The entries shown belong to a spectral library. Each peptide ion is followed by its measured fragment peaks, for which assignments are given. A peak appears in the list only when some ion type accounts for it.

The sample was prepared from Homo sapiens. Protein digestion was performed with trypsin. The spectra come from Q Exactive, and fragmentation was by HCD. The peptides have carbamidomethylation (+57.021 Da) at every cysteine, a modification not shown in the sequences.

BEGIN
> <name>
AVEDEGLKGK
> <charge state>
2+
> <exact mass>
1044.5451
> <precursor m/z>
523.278
m/z  Height  label
129.102  100  y1-H2O
130.086  40  y1-NH3
143.118  95  a2
147.113  41  y1
171.113  27  b2
204.134  13  y2
332.229  12  y3
429.217  7  y8-H2O 2+
438.227  11  y8 2+
631.374  8  y6
746.399  15  y7
857.432  9  y8-H2O
875.441  26  y8
END
Conf.: very strong, 99%

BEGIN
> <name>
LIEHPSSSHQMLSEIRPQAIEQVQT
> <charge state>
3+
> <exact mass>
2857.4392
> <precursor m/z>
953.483
m/z  Height  label
110.071  100  immonium H
120.066  11  y1
185.092  7  PS internal
199.180  21  a2
226.119  9  PQ internal
227.175  10  b2
228.134  13  QV internal
230.113  41  y2-H2O
231.096  30  y2-NH3
235.118  11  HP internal
248.124  38  y2
249.098  9  EH-H2O internal
267.109  18  EH internal
297.156  6  PQA internal
347.192  7  y3
465.281  11  a4
493.277  17  b4
558.774  13  b10 2+
680.838  8  b12 2+
923.467  13  b16 2+
947.481  27  precursor-H2O 3+
988.486  6  b9
1071.545  10  b19 2+
1128.092  13  b20 2+
1128.585  21  b20 2+ iso1
1184.087  6  b21-NH3 2+
1192.607  25  b21 2+
1247.632  17  b22-H2O 2+
1256.632  29  b22 2+
1306.168  35  b23 2+
END
Conf.: very strong, 99%